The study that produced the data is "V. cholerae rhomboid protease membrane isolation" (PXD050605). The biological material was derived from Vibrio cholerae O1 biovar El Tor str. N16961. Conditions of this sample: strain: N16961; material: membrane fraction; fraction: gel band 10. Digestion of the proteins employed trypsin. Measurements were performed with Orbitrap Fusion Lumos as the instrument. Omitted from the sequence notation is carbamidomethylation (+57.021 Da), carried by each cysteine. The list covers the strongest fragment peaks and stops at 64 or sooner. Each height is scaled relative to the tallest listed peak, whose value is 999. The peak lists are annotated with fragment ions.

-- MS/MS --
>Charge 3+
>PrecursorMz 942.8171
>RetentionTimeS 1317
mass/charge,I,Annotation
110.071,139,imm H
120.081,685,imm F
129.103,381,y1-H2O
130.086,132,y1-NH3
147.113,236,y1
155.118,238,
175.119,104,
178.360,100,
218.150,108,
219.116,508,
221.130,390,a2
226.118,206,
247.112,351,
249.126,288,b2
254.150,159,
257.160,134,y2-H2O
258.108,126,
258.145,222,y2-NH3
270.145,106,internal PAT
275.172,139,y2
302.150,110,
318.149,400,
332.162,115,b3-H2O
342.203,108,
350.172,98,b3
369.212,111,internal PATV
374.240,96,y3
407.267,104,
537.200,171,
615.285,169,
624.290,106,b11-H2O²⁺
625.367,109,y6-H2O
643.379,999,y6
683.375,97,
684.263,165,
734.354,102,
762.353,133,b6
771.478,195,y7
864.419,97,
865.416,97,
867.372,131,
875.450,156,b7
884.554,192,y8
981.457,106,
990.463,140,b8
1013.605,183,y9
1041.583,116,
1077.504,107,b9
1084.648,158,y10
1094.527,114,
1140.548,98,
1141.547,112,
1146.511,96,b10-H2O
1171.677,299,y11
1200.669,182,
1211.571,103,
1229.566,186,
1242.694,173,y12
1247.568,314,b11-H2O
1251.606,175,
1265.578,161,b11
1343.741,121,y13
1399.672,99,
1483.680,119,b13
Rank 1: TFTFQHLDSSTFATASAELKPATVQK
P(correct): 99%
Modifications: none
Elemental formula: C127H196N32O41
Monoisotopic mass: 2825.4236 Da
Error: +2.1 ppm
Backbone bonds with an ion: 18 of 25
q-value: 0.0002
Source protein: Outer membrane protein OmpA (VC_2213, H9L4R9)
Measured neutral mass: 2825.429 Da
Stretches of unproven order: T1-F2, F4-H6, S10-T11, F12-A13, P21-T23